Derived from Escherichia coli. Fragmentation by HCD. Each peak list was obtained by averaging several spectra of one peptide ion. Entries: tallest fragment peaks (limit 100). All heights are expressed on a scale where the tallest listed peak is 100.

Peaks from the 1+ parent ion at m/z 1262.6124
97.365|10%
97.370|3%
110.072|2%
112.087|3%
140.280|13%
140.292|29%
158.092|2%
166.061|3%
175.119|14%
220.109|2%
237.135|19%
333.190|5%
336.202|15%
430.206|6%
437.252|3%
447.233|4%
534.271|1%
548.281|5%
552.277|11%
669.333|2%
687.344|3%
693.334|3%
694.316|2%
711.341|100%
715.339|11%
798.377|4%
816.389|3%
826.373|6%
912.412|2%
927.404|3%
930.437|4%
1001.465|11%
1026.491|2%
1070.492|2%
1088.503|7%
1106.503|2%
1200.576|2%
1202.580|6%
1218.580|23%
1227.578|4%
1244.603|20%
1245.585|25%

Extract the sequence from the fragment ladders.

The precursor m/z of 1262.6124 at charge 1+ translates to a neutral mass of 1261.605 Da.

y ions: C-terminus first, starting mass water plus a proton (19.018):
y1 175.119: +156.101 = R
y3 333.190: +158.071 = possibly A + S, or G + T (order not shown)
y4 447.233: +114.043 = N
y5 548.281: +101.048 = T
y6 711.341: +163.060 = Y
y7 826.373: +115.032 = D
y8 927.404: +101.031 = T
y9 1026.491: +99.087 = V
The whole peptide (MH+) lies 236.12 above the last y ion, matching possibly H + V (order not shown)

Starting from a proton (1.007), the b series reads from the N-terminus:
b2 237.135: +236.128 = possibly H + V (order not shown)
b3 336.202: +99.067 = V
b4 437.252: +101.050 = T
b5 552.277: +115.025 = D
b6 715.339: +163.062 = Y
b7 816.389: +101.050 = T
b8 930.437: +114.048 = N
b9 1001.465: +71.028 = A
b10 1088.503: +87.038 = S
Final b -> MH+ less water: 156.10 = R

The steps fix [236.128]VTDYTNASR, where a mass stands for residues that they leave open.

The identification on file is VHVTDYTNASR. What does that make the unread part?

The gap of 236.128 is VH, calculated 236.127.
The whole peptide comes to 1261.605 Da, against 1261.605 measured.

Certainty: secure
Annotated peaks: y1 +R 175.119 | y3 +AS 333.190 | y4 +N 447.233 | y5 +T 548.281 | y6 +Y 711.341 | y7 +D 826.373 | y8 +T 927.404 | y9 +V 1026.491 | b2 +VH 237.135 | b3 +V 336.202 | b4 +T 437.252 | b5 +D 552.277 | b6 +Y 715.339 | b7 +T 816.389 | b8 +N 930.437 | b9 +A 1001.465 | b10 +S 1088.503 | y6-18 693.334 | y6-17 694.316 | b5-18 534.271 | b7-18 798.377 | b8-18 912.412 | b10-18 1070.492 | a6 687.344 | prec-18 1244.603 | prec-17 1245.585 | immonium H 110.072 | immonium R-17 112.087